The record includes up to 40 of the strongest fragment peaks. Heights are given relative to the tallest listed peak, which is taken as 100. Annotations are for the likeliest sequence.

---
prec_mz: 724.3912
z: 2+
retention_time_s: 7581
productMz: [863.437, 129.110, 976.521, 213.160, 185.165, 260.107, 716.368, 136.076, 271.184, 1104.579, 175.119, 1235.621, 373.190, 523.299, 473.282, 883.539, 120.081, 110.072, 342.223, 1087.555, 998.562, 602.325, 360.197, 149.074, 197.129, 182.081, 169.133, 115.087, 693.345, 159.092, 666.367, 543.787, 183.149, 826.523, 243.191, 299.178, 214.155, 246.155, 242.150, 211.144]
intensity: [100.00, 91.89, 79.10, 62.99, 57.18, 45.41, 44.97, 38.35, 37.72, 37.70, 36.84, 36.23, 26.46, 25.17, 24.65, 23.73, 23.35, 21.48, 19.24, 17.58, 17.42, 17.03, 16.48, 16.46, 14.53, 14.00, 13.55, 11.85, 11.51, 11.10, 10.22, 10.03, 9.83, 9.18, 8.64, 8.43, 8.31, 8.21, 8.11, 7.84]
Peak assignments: y(1) +R (175.119), y(2) +A (246.155), y(3) +N (360.197), y(4) +I (473.282), y(5) +E (602.325), y(6) +N (716.368), y(7) +F (863.437), y(8) +L (976.521), y(9) +Q (1104.579), y(10) +M (1235.621), b(2) +VL (213.160), y(9)-NH3 (1087.555), y(9)-H2O 2+ (543.787), a(2) (185.165), internal-QL-CO (214.155), internal-QL (242.150), internal-MQ (260.107), internal-LMQ (373.190), Imm-F (120.081)
First choice: VLMQLFNEINAR
Probability correct: 99%
Modified residues: none; Formula: C64H106N18O18S; Monoisotopic mass: 1446.7653 Da; Error: +1.7 ppm; Intensity explained: 61%; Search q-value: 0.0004; Precursor neutral mass: 1446.768 Da; Order not fixed by the main ion series: V1-L2

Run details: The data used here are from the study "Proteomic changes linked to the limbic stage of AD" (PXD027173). Organism: Homo sapiens. The sample: material: brain tissue, entorhinal cortex; clinical group: Alzheimer's disease (Braak stage III-IV); extract: NAS-d3 chemical acetylation, unenriched peptides (global proteome and acetylome). Proteolysis: trypsin. Tandem mass spectra were obtained on Q Exactive HF by means of HCD fragmentation.